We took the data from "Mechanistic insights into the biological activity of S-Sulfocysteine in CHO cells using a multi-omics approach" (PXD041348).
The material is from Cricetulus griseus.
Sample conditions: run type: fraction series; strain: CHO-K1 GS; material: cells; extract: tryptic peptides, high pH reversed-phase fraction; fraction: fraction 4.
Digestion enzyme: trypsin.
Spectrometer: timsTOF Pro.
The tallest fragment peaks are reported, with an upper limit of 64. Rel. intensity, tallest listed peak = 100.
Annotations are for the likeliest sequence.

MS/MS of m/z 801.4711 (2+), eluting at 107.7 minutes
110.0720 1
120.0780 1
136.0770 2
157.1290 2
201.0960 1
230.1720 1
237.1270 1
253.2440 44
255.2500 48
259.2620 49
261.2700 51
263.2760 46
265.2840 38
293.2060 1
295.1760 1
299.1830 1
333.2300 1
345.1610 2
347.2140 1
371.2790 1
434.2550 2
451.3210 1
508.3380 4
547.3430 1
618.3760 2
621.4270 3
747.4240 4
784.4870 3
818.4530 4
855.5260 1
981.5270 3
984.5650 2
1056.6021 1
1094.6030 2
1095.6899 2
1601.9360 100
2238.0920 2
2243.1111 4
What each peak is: {"y1": 451.3210, "y2": 508.3380, "y3": 621.4270, "y4": 784.4870, "y5": 855.5260, "y6": 984.5650, "b1": 434.2550, "b2": 547.3430, "b3": 618.3760, "b4": 747.4240, "b5": 818.4530, "b6": 981.5270, "b7": 1094.6030, "parent": 1601.9360, "Imm-Y": 136.0770}
Candidate peptides:
- [TMTpro]-EIAEAYLGK[TMTpro]	good
Elemental formula: C61[13C]14H122N12[15N]4O21 | Theoretical neutral mass: 1600.9322 Da | Precursor error: -2.8 ppm | Intensity explained: 31% | Measured neutral mass: 1600.928 Da | Residues the ladder does not order: none